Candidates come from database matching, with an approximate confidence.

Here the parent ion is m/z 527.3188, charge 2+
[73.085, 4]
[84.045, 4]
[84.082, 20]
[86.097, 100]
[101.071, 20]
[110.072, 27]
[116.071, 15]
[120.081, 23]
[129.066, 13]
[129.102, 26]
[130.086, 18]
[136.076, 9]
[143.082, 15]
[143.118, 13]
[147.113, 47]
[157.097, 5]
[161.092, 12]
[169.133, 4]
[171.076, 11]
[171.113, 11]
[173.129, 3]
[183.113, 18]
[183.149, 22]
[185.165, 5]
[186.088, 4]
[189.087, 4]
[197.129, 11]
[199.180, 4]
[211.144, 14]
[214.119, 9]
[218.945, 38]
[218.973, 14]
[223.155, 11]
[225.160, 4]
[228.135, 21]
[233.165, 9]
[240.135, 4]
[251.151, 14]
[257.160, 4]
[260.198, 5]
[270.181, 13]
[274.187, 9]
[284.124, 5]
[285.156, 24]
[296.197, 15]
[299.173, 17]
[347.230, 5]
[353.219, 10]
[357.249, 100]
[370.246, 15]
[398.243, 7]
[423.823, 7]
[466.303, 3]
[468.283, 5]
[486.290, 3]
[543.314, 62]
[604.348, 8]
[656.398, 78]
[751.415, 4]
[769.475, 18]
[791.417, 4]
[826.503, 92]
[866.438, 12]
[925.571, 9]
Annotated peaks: y1 +K = 147.113 | y2 +I = 260.198 | y3 +P = 357.249 | y4 +E = 486.290 | y5 +G = 543.314 | y6 +L = 656.398 | y7 +L = 769.475 | y8 +G = 826.503 | y9 +V = 925.571 | b2 +GA = 129.066 | b3 +V = 228.135 | b4 +G = 285.156 | b5 +L = 398.243 | y1-H2O = 129.102 | y1-NH3 = 130.086 | y4-H2O = 468.283 | a2 = 101.071 | a4 = 257.160 | a5 = 370.246 | int(AV-CO) = 143.118 | int(VG) = 157.097 | int(AV) = 171.113 | int(PI-CO) = 183.149 | int(PI) = 211.144 | int(VGL) = 270.181 | int(GEP) = 284.124 | Imm-E-H2O = 84.045 | Imm-K-NH3 = 84.082 | Imm-L/I = 86.097
Match: GAVGLLGEPIK
Estimated probability: 99%
Alternatives: none close
Explained intensity: 68% | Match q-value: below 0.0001 | Residues whose order the peaks leave open: G1-A2
Another precursor seems to contribute: STDFAWTVK (2+, m/z 527.76): b2 = 189.087 | y3 = 347.230 | y5 = 604.348 | y6 = 751.415 | y7 = 866.438

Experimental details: The origin of the sample is Drosophila melanogaster. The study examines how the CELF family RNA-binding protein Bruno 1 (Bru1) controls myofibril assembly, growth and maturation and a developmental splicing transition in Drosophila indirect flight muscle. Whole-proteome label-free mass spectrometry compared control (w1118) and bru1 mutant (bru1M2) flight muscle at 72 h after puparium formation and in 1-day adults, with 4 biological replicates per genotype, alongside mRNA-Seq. Experimental condition: material: flight muscle. Protease for the digest: trypsin. Instrument: Q Exactive HF; fragmentation: HCD.